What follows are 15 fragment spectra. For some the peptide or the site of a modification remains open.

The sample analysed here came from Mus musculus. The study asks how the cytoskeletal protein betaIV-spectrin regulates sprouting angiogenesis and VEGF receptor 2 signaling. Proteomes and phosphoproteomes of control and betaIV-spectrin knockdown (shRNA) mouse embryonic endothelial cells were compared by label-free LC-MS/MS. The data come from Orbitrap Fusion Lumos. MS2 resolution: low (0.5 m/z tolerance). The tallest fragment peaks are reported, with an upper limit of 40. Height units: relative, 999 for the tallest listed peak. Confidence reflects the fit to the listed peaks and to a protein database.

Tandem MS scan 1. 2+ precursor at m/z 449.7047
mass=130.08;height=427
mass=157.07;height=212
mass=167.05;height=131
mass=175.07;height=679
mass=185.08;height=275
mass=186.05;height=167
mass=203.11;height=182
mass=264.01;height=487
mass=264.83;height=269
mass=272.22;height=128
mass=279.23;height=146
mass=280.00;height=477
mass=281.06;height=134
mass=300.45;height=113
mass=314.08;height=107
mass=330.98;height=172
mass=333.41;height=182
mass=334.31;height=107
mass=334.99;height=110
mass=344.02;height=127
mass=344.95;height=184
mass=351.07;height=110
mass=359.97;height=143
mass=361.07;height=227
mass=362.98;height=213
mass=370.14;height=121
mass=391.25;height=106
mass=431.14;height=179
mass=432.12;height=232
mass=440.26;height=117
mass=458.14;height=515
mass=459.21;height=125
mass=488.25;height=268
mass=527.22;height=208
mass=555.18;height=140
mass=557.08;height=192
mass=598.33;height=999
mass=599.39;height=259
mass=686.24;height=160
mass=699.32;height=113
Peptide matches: {"TTAS(ph)PSVR": 0.95}
PTMs: phosphorylation on S4
Elemental formula: C33H60N11O16P
Share of listed intensity explained: 48%
Residues whose order the peaks leave open: A3-S4, S6-R8
Ion assignments: 157.07 -> y1-H2O, 175.07 -> y1 or a2, 185.08 -> b2-H2O, 203.11 -> b2, 264.01 -> y5-H3PO4++ or b6-H3PO4++, 361.07 -> y3, 440.26 -> b5-H3PO4 or y4-H2O, 458.14 -> y4, 459.21 -> y4 isotope, 527.22 -> b6-H3PO4 or y5-H3PO4, 598.33 -> y6-H3PO4, 599.39 -> y6-H3PO4 isotope, 699.32 -> y7-H3PO4

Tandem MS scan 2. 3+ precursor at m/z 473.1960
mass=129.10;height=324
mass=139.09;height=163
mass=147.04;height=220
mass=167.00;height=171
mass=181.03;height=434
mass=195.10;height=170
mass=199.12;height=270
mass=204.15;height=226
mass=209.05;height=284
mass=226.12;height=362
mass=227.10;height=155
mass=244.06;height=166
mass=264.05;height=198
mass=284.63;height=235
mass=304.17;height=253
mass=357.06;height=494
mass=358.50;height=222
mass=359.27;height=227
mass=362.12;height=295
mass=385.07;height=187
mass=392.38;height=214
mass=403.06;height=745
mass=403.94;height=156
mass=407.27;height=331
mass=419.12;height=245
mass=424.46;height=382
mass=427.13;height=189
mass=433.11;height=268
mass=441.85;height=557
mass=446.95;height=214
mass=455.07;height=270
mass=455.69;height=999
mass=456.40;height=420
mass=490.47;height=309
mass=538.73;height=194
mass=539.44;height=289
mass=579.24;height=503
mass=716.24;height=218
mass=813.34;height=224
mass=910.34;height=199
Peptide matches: {"ENPPS(ph)PHSNSSGK": 0.99}
PTMs: phosphorylation on S5
Elemental formula: C54H85N18O25P
Share of listed intensity explained: 35%
Residues whose order the peaks leave open: E1-N2, P4-S5, S8-S11
Ion assignments: 129.10 -> y1-H2O, 147.04 -> y1, 204.15 -> y2, 226.12 -> b2-H2O, 244.06 -> b2, 358.50 -> y7++, 392.38 -> y11+++, 407.27 -> y8++, 441.85 -> y9-H3PO4++, 490.47 -> y9++ or y10-H3PO4++, 539.44 -> y10++, 579.24 -> y6, 716.24 -> y7, 813.34 -> y8

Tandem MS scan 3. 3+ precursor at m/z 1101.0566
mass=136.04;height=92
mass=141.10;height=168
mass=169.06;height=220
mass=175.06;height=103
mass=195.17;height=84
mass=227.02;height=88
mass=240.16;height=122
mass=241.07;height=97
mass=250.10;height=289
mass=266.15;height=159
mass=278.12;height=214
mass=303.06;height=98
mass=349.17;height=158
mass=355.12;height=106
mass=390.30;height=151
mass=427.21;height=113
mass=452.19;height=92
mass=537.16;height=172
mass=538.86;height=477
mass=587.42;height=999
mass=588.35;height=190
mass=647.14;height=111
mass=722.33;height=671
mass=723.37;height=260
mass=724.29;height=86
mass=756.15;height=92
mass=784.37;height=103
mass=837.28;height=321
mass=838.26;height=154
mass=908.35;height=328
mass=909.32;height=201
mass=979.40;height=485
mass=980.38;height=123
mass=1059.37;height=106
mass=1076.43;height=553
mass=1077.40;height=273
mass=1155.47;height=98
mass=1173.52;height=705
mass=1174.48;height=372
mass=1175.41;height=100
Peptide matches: no peptide assigned

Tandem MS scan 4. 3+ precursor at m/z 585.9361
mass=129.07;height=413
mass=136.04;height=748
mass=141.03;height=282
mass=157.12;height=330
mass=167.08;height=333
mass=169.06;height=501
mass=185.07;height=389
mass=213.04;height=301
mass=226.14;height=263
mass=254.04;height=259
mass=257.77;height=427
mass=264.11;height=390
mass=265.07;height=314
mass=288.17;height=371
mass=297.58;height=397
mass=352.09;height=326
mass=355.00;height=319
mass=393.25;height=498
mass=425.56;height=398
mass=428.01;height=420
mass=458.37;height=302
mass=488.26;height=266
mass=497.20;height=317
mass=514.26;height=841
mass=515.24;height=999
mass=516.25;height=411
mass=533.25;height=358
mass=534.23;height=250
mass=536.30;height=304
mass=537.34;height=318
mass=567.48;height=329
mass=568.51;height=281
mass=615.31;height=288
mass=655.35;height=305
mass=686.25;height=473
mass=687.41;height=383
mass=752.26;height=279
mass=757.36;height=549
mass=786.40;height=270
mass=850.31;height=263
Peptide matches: {"SPS(ph)PPPDGSPAATPEIR": 0.65, "S(ph)PSPPPDGSPAATPEIR": 0.20, "SPSPPPDGS(ph)PAATPEIR": 0.15}
Ion assignments, assuming the first: 157.12 -> y1-H2O or a2, 167.08 -> b2-H2O, 185.07 -> b2, 254.04 -> b3-H3PO4, 257.77 -> y4++, 288.17 -> y2, 352.09 -> b3, 428.01 -> y8++, 514.26 -> y4, 615.31 -> y5, 686.25 -> y6, 757.36 -> y7, 786.40 -> y15++

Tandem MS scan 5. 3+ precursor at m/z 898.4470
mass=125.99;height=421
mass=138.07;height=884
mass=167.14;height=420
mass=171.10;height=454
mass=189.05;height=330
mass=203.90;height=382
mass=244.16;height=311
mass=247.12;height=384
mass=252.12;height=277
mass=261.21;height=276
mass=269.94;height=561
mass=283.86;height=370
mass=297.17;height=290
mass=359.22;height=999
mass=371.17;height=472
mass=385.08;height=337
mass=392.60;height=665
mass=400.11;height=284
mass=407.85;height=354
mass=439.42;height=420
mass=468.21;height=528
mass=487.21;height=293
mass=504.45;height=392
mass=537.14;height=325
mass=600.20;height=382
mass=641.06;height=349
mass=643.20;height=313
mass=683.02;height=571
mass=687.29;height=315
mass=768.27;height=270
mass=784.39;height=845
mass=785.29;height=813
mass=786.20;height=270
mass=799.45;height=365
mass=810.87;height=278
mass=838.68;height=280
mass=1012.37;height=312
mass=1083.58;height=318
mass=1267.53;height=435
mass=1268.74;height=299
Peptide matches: unassigned

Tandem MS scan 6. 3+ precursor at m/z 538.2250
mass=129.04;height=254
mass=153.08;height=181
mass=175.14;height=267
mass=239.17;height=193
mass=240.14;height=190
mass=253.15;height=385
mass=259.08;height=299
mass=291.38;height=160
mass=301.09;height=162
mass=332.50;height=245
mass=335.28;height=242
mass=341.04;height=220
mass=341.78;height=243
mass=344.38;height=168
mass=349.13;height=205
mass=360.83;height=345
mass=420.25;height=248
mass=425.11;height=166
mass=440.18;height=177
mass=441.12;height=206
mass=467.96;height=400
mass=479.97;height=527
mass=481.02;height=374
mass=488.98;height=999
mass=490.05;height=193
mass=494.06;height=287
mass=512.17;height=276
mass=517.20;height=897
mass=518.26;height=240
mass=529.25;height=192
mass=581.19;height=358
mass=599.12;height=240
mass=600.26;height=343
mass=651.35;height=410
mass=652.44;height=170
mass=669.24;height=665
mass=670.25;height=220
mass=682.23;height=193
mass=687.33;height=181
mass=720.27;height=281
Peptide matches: {"HDTSASTQST(ph)PASSR": 0.80, "HDTSASTQS(ph)TPASSR": 0.15}
Ion assignments, assuming the first: 175.14 -> y1, 253.15 -> b2, 341.78 -> b7-H2O++, 344.38 -> y7-H3PO4++, 349.13 -> y3, 420.25 -> y4, 441.12 -> b4, 512.17 -> b5, 517.20 -> y5, 518.26 -> y5 isotope, 581.19 -> b6-H2O or y12-H3PO4++, 599.12 -> b6, 600.26 -> y6-H3PO4, 682.23 -> b7-H2O, 687.33 -> y7-H3PO4, 720.27 -> b14++

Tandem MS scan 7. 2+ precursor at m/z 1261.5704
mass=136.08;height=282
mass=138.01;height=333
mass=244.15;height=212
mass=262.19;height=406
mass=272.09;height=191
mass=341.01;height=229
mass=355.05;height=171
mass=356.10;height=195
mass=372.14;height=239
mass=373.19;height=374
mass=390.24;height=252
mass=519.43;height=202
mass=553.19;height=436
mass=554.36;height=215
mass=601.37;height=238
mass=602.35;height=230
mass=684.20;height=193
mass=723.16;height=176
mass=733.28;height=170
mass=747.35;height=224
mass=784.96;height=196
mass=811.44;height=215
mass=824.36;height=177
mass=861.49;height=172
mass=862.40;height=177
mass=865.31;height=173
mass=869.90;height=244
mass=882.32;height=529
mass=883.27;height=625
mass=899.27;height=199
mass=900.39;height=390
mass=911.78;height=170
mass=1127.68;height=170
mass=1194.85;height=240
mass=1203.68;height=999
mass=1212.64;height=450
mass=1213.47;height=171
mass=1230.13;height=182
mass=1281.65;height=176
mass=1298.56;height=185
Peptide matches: unidentified

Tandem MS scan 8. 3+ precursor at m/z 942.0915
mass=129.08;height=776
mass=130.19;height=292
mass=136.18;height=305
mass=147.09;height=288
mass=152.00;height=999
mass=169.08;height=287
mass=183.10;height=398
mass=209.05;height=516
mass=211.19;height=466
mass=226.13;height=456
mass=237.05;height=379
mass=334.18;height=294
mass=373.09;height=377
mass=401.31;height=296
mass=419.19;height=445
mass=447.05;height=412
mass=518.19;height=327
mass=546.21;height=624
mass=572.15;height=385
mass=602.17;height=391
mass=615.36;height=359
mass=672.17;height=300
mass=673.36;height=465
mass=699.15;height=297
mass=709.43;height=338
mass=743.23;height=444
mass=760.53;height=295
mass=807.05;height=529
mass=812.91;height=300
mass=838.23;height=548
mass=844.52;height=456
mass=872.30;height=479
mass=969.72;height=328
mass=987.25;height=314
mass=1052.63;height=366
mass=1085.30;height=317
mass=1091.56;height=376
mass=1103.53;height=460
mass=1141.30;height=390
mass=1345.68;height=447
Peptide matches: {"LPVHVYEVDEEADKDEDAAS(ph)LGSQK": 0.70, "LPVHVYEVDEEADKDEDAASLGS(ph)QK": 0.25}
Ion assignments, assuming the first: 129.08 -> y1-H2O, 136.18 -> Y immonium, 147.09 -> y1, 183.10 -> a2, 211.19 -> b2, 401.31 -> y4-H2O, 419.19 -> y4, 447.05 -> b4, 546.21 -> b5, 672.17 -> y7-H3PO4, 673.36 -> y13-H3PO4++ or y19-H3PO4+++, 699.15 -> y6, 709.43 -> b6 or b19+++, 743.23 -> y8-H3PO4, 760.53 -> y20+++, 812.91 -> b14++, 838.23 -> b7, 872.30 -> y23+++, 1052.63 -> b9, 1085.30 -> y10

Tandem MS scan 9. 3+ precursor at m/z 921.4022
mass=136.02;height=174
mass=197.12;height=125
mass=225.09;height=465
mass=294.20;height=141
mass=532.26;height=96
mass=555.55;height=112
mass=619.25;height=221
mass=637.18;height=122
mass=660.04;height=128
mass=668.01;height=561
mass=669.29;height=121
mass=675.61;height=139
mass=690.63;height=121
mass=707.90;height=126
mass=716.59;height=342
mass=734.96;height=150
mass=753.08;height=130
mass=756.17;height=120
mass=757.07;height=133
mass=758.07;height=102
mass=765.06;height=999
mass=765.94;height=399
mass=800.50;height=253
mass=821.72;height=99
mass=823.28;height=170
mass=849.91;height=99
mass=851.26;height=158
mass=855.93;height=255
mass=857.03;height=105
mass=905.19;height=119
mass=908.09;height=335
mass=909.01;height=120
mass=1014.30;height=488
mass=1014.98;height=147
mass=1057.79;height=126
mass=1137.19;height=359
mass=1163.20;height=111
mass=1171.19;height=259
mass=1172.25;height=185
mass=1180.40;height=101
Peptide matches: no confident match

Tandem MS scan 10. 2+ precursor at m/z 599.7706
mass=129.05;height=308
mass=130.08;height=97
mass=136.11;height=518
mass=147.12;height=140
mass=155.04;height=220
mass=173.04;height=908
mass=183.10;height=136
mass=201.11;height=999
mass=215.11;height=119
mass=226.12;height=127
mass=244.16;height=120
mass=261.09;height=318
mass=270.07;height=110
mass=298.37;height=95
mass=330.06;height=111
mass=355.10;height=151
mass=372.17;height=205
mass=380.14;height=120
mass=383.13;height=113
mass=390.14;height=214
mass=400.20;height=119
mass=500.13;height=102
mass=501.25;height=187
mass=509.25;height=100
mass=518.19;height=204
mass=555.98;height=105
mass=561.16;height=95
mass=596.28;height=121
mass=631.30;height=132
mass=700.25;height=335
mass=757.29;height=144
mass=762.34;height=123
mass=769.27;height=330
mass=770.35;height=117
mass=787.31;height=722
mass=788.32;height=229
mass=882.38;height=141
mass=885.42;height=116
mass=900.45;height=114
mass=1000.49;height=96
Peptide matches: {"AEISS(ph)IQENK": 0.75, "AEIS(ph)SIQENK": 0.25}
Ion assignments, assuming the first: 129.05 -> y1-H2O, 147.12 -> y1, 173.04 -> a2, 183.10 -> b2-H2O, 201.11 -> b2, 244.16 -> y2-NH3, 261.09 -> y2, 372.17 -> y3-H2O, 383.13 -> b4-H2O, 390.14 -> y3, 500.13 -> y4-H2O or y8++, 501.25 -> y4-NH3, 518.19 -> y4, 631.30 -> y5, 700.25 -> y6-H3PO4, 787.31 -> y7-H3PO4, 788.32 -> y7-H3PO4 isotope, 885.42 -> y7, 900.45 -> y8-H3PO4

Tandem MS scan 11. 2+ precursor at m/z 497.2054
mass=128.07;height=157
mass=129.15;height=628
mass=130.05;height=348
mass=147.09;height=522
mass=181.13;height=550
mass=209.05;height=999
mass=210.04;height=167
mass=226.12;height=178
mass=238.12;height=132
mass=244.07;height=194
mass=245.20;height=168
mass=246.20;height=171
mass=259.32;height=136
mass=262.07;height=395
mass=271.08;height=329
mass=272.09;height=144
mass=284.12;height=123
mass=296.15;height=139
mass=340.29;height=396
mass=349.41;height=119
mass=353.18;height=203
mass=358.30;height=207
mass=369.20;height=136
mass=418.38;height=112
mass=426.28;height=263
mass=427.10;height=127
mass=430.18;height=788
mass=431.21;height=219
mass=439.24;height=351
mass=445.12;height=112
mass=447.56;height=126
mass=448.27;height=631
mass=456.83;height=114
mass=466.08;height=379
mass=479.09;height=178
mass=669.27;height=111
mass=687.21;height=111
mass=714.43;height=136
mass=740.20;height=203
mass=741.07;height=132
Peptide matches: {"HASTS(ph)PADK": 0.70, "HAST(ph)SPADK": 0.20, "HAS(ph)TSPADK": 0.10}
Ion assignments, assuming the first: 129.15 -> y1-H2O, 147.09 -> y1, 181.13 -> a2, 209.05 -> b2, 244.07 -> y2-H2O, 262.07 -> y2, 296.15 -> b3, 430.18 -> y4, 431.21 -> y4 isotope, 448.27 -> precursor-H3PO4++, 466.08 -> b5-H3PO4, 687.21 -> y7-H3PO4

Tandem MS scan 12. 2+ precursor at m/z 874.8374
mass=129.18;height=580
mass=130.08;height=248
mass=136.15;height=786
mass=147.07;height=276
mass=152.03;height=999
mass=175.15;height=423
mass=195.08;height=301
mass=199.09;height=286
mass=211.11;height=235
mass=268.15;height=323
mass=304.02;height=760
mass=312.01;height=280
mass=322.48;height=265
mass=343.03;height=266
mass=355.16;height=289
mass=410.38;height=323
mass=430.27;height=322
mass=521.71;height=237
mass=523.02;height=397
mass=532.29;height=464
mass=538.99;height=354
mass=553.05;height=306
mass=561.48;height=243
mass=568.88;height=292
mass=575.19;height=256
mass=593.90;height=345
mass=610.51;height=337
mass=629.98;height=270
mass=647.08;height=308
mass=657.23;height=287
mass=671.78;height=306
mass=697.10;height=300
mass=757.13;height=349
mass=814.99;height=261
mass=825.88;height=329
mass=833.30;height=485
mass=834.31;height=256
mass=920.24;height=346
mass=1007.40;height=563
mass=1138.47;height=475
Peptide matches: {"TPS(ph)SGTMSSADDLDER": 0.55, "TPSS(ph)GTMSSADDLDER": 0.20, "T(ph)PSSGTMSSADDLDER": 0.15, "TPSSGT(ph)MSSADDLDER": 0.10}
Ion assignments, assuming the first: 175.15 -> y1, 199.09 -> b2, 268.15 -> b3-H3PO4, 304.02 -> y2, 355.16 -> b4-H3PO4, 532.29 -> y4, 647.08 -> y5, 825.88 -> precursor-H3PO4++, 833.30 -> y7, 834.31 -> y7 isotope, 920.24 -> y8, 1007.40 -> y9, 1138.47 -> y10

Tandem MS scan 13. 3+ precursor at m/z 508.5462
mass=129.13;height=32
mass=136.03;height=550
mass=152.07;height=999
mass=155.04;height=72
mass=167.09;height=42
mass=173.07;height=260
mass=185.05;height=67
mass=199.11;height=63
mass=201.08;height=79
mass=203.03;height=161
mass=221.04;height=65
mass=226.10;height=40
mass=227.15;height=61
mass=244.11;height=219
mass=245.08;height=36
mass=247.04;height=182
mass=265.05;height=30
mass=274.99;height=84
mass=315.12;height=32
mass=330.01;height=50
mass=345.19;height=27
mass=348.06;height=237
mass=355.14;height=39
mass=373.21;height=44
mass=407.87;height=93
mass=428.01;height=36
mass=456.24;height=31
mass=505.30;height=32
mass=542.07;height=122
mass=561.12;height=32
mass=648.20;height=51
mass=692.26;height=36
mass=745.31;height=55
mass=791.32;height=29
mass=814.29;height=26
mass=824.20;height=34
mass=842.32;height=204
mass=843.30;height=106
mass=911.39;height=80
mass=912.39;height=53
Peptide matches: {"AEDGAAPS(ph)PSSETPK": 0.99}
PTMs: phosphorylation on S8
Elemental formula: C59H95N16O29P
Share of listed intensity explained: 25%
Residues whose order the peaks leave open: A1-E2, D3-A6, P7-S8, S11-E12, P14-K15
Ion assignments: 129.13 -> y1-H2O, 173.07 -> a2 or y3++, 201.08 -> b2, 226.10 -> y2-H2O, 227.15 -> y2-NH3, 244.11 -> y2, 345.19 -> y3, 355.14 -> b4-H2O, 407.87 -> y8-H3PO4++, 505.30 -> y9++, 561.12 -> y5, 648.20 -> y6, 745.31 -> y7, 814.29 -> y8-H3PO4, 911.39 -> y9-H3PO4

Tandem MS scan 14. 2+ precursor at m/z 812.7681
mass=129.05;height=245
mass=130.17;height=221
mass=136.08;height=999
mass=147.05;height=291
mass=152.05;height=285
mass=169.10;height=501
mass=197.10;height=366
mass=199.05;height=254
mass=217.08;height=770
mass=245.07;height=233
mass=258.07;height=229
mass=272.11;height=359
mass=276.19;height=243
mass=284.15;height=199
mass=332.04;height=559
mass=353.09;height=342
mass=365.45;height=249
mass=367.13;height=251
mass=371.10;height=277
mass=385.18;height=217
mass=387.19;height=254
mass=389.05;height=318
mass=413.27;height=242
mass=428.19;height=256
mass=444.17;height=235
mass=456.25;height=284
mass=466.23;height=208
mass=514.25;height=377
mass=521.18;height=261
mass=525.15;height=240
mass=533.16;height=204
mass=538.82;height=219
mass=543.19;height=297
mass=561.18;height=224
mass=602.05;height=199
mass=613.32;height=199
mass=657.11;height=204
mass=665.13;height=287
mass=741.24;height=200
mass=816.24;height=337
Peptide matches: {"VPSSLEGS(ph)EGDGDT(ph)D": 0.98}
PTMs: phosphorylation on S8 and phosphorylation on T14
Elemental formula: C57H91N15O36P2
Share of listed intensity explained: 37%
Residues whose order the peaks leave open: V1-P2, L5-E6, G7-G10, D11-D15
Ion assignments: 169.10 -> a2, 197.10 -> b2, 217.08 -> y2-H3PO4, 284.15 -> b3, 332.04 -> y3-H3PO4, 353.09 -> b4-H2O, 371.10 -> b4, 389.05 -> y4-H3PO4, 456.25 -> a5, 466.23 -> b5-H2O, 561.18 -> y6-H3PO4, 602.05 -> y5, 613.32 -> b6

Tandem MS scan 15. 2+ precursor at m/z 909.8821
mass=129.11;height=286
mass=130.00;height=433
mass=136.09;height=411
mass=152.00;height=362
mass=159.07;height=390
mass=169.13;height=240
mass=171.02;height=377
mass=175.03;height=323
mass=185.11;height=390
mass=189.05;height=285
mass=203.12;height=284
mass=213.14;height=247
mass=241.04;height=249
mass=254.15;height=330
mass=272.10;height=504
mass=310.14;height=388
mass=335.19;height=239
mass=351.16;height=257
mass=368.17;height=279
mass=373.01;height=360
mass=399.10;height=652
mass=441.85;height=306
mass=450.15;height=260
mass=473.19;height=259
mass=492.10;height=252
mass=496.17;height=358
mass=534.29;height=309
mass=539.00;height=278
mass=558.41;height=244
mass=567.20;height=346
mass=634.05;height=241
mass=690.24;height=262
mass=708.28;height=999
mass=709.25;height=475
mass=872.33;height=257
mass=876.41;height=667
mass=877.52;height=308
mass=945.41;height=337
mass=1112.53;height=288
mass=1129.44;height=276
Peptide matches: no peptide assigned